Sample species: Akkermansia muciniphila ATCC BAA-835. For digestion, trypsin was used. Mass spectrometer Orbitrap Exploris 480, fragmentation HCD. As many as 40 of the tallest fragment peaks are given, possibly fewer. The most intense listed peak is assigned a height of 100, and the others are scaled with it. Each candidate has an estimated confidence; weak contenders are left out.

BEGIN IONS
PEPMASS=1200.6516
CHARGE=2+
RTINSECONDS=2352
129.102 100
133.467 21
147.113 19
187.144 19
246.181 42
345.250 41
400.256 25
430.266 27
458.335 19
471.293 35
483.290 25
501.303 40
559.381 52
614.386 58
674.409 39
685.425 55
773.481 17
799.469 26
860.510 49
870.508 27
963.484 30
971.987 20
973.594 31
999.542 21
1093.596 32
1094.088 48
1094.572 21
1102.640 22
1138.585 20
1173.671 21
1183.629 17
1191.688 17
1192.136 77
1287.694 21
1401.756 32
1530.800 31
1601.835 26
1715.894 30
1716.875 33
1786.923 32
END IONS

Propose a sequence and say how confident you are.
- TLKSALANAENNAELSVDTLVVK (0.99)

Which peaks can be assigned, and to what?
y1-H2O 129.102 | y1 147.113 | a2 187.144 | y2 246.181 | y3 345.250 | int(LKSA) 400.256 | b4 430.266 | y4 458.335 | b5-H2O 483.290 | b5 501.303 | y5 559.381 | b6 614.386 | y6 674.409 | b7 685.425 | y7 773.481 | b8 799.469 | y8 860.510 | b9 870.508 | b19-NH3^2 963.484 | b19^2 971.987 | y9 973.594 | b10 999.542 | y21^2 1093.596 | y10 1102.640 | y11 1173.671 | precursor-NH3^2 1192.136 | y13 1401.756 | y14 1530.800 | y15 1601.835 | y16 1715.894 | y17 1786.923

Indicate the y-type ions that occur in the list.
y1, y2, y3, y4, y5, y6, y7, y8, y9, y10, y11, y13, y14, y15, y16, y17 and y21.

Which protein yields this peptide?
Large ribosomal subunit protein uL22 (rplV, B2UMT4), residues 50 to 72.

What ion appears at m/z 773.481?
m/z 773.481: y7, the last 7 residues (VDTLVVK), charge 1+.